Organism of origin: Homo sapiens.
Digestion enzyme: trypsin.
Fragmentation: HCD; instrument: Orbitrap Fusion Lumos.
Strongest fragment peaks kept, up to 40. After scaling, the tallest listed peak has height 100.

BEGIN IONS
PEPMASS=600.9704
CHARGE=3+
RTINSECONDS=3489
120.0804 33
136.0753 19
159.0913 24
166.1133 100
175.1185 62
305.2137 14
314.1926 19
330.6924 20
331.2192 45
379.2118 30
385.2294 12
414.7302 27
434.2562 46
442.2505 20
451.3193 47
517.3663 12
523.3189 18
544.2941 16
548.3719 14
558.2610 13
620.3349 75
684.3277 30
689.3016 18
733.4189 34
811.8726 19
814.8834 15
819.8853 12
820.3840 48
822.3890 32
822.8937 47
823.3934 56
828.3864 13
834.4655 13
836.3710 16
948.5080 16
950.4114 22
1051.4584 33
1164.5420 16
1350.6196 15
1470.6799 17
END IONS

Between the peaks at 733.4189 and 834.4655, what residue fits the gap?
Spacing 101.0466 -> threonine (T), residue mass 101.0477.

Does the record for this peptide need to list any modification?
Yes, the peptide bears a TMTpro tag on the N-terminus.

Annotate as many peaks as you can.
y2²⁺ 166.1133
b2 620.3349
y1 175.1185
b1 434.2562
y2 331.2192
b3 733.4189
imm(F) 120.0804
y8-NH3 1051.4584
y10²⁺ 684.3277
imm(W) 159.0913
y7-NH3 950.4114
y2-NH3 314.1926
y5-NH3 689.3016
b9 1470.6799
b5 948.5080
y6-NH3 836.3710
y9-NH3 1164.5420
y10-NH3 1350.6196
tag ion 305.2137
b4 834.4655
y4-NH3 558.2610

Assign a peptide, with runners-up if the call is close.
(tmtpro)-EWLTNFMEDRR
Estimated probability: 99%

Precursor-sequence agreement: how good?
Taking 600.9723 as the calculated m/z, the error equals -3.1 ppm.